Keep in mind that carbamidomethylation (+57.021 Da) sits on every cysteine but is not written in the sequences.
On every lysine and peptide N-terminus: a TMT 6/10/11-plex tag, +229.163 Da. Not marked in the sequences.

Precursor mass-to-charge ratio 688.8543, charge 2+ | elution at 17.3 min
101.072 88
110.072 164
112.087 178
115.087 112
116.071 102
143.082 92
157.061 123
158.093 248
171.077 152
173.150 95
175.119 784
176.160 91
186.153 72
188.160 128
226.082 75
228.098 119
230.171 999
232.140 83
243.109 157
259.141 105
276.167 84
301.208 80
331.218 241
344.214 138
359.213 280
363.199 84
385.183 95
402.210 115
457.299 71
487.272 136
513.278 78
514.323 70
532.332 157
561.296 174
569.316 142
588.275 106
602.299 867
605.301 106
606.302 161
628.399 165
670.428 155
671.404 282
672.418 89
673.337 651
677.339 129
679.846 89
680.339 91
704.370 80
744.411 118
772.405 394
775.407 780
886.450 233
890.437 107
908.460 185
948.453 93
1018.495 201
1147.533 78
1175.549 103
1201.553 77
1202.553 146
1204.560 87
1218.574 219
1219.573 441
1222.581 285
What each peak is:
| m/z | ion |
|---|---|
| 175.12 | y1 |
| 276.17 | y2 |
| 363.20 | y3 |
| 605.30 | y5 |
| 704.37 | y6 |
| 775.41 | y7 |
| 890.44 | y8 |
| 1018.50 | y9 |
| 359.21 | b1 |
| 487.27 | b2 |
| 602.30 | b3 |
| 673.34 | b4 |
| 772.41 | b5 |
| 886.45 | b6 |
| 158.09 | y1-NH3 |
| 259.14 | y2-NH3 |
| 588.28 | y5-NH3 |
| 331.22 | a1 |
| 744.41 | a5 |
| 679.85 | p-H2O 2+ |
| 680.34 | p-NH3 2+ |
| 243.11 | NQ internal |
| 101.07 | Imm-Q |
| 112.09 | Imm-R-NH3 |
| 230.17 | cleaved tag |
Possible peptides: {"EQDAVNQSTR": "99%"}
Chemical formula: C52[13C]4H94N17[15N]O22
Monoisotopic mass: 1375.6895 Da
Error: +3.3 ppm
Intensity explained: 58%
Backbone bonds with an ion: 9 of 9
Residues whose order the peaks leave open: none

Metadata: The sample under study is from Mus musculus. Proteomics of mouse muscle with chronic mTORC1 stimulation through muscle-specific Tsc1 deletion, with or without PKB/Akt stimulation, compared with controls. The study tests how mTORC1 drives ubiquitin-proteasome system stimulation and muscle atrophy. Recorded for this sample: material: skeletal muscle. Digestion enzyme: trypsin. The data come from Q Exactive HF.